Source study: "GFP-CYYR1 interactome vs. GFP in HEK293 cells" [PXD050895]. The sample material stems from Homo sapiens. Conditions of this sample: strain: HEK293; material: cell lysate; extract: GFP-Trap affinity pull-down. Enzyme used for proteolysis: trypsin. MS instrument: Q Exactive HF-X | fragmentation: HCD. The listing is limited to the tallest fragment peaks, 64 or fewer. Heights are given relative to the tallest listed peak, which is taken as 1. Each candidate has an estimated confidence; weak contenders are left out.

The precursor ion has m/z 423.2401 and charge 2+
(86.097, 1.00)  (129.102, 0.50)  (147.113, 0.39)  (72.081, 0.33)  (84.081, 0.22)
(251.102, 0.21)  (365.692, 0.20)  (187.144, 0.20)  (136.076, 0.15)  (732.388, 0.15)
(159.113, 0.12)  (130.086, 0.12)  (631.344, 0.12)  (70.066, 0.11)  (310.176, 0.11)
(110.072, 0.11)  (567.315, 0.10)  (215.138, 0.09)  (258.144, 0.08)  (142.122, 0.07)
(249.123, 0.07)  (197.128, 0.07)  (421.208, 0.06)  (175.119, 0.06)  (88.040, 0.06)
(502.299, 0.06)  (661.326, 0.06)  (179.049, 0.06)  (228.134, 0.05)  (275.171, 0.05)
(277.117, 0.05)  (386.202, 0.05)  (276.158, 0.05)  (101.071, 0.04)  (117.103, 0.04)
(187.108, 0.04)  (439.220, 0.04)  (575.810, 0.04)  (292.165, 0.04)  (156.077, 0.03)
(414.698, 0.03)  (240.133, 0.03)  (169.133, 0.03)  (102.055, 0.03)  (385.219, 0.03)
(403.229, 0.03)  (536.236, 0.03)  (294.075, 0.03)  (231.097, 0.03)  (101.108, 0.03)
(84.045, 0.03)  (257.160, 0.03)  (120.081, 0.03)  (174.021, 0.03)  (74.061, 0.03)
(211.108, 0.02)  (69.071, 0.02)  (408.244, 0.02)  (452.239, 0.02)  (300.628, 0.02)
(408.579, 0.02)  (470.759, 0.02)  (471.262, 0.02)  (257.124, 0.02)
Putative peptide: ITEVQQK, 0.99
Mods: none
Calculated monoisotopic mass: 844.4654 Da
Intensity explained: 62%
Source protein: Exosome complex component RRP4 (EXOSC2, Q13868)
Location: 88-94
Protein's organism: Homo sapiens
Residues the ladder does not order: none
Assigned peaks:
immonium V	72.081
immonium T	74.061
immonium E-H2O	84.045
immonium K-NH3	84.081
immonium L/I	86.097
immonium Q	101.071
immonium K	101.108
immonium E	102.055
y_1-H2O	129.102
y_1-NH3	130.086
y_1	147.113
a_2	187.144
b_2-H2O	197.128
b_2	215.138
int VQ	228.134
int TE	231.097
int QQ	257.124
y_2-H2O	257.160
y_2-NH3	258.144
y_2	275.171
y_3-H2O	385.219
y_3-NH3	386.202
y_3	403.229
y_4	502.299
y_5	631.344
y_6	732.388